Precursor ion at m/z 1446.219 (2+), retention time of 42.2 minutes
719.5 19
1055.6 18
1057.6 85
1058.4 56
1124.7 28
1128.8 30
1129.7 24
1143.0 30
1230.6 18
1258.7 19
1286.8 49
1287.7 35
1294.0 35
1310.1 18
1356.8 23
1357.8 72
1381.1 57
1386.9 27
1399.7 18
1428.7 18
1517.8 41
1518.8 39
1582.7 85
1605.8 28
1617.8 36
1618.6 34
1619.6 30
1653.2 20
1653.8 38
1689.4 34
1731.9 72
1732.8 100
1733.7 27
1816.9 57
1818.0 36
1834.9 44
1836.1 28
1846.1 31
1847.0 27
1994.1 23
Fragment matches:
ion	m/z
y9	1057.6
y10 +A	1128.8
y12 +GT	1286.8
y13 +A	1357.8
y14 +C[+57.0215]	1517.8
y16 +DV	1731.9
b16	1605.8
b19 +GTA	1834.9
b13-NH3	1258.7
b14-H2O	1356.8
b19-H2O	1816.9
y9 M+1	1058.4
y10 M+1	1129.7
y12 M+1	1287.7
y14 M+1	1518.8
b19-H2O M+1	1818.0
b19 M+1	1836.1
Leading candidate: AIAQAEAGATYIDVC[+57.0215]AGTAPEIELESLK [0.60]

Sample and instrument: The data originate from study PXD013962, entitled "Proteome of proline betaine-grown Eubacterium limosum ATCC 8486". This sample is of Eubacterium limosum origin. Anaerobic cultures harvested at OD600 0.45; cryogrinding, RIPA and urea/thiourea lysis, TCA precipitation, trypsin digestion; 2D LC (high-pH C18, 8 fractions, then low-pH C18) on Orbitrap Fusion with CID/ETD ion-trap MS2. Sample conditions: strain: ATCC 8486; material: cells; medium: defined medium with 50 mM proline betaine; treatment: growth substrate proline betaine. Digestion protease: trypsin. MS/MS acquired on Orbitrap Fusion. Fragment tolerance: 0.5 m/z.